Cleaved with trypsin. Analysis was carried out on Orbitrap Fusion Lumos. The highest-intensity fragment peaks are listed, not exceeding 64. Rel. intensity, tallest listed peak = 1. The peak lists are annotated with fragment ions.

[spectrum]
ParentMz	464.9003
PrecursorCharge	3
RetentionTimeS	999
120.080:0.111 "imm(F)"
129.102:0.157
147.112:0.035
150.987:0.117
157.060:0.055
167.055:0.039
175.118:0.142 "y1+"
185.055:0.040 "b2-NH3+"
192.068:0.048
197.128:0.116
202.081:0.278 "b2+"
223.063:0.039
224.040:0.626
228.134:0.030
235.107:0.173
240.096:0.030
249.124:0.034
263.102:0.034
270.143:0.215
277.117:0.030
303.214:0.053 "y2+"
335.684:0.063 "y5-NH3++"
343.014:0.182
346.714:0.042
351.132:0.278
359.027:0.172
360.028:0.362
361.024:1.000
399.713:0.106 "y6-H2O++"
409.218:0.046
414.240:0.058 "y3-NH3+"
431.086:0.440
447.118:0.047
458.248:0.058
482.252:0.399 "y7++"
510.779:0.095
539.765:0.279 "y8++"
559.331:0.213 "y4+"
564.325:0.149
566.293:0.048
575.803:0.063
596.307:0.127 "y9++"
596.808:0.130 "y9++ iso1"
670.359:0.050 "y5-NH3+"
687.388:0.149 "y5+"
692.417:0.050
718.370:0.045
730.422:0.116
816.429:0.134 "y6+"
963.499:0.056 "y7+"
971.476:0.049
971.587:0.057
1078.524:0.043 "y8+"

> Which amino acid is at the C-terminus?
R, arginine.

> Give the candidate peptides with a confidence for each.
SNIDFEQQQKR
Estimated probability: 99%

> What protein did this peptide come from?
Uncharacterized protein (SS50377_14291, V6LM49), residues 142 to 152.

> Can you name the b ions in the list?
b2.

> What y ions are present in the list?
y1, y2, y4, y5, y6, y7, y8 and y9.